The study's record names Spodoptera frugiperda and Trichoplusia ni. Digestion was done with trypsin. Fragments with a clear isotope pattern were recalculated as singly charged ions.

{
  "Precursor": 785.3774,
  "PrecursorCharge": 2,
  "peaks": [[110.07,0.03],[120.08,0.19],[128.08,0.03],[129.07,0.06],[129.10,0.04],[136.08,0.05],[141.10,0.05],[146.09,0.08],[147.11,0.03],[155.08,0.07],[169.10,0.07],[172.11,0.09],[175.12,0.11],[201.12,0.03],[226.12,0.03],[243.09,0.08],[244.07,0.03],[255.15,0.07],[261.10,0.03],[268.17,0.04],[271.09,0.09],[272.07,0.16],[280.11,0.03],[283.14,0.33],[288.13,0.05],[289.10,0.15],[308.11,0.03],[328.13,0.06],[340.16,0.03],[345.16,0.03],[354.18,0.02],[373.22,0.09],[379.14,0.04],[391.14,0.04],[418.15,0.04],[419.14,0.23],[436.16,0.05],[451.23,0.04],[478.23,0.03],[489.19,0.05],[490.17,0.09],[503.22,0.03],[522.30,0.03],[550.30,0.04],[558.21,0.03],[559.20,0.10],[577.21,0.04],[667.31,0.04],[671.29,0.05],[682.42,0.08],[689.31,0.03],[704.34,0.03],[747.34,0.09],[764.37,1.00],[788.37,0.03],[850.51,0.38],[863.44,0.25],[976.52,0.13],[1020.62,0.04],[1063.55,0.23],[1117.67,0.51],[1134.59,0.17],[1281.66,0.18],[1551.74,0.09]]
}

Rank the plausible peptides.
QC(cam)FASLVPGANYSR [99%]

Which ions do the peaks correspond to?
y7+ at 764.37 | y8+ at 863.44 | b3-NH3+ at 419.14 | y10+ at 1063.55 | imm(F) at 120.08 | y12+ at 1281.66 | y11+ at 1134.59 | b2-NH3+ at 272.07 | b2+ at 289.10 | y9+ at 976.52 | y1+ at 175.12 | b2-H2O+ at 271.09 | b4-NH3+ at 490.17 | y7-NH3+ at 747.34 | internal-PG at 155.08 | internal-GA at 129.07 | imm(Y) at 136.08 | b3+ at 436.16 | b4-H2O+ at 489.19 | b3-H2O+ at 418.15 | internal-C(cam)FA at 379.14 | b5-NH3+ at 577.21 | y6+ at 667.31 | b7-H2O+ at 788.37 | internal-SL at 201.12 | internal-C(cam)F at 308.11 | b6-H2O+ at 689.31 | internal-PGANY at 503.22 | internal-PGAN at 340.16 | internal-C(cam)F-CO at 280.11 | a2+ at 261.10 | internal-PGA at 226.12

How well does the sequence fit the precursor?
The calculated value is m/z 785.3776, and the resulting error is -0.2 ppm.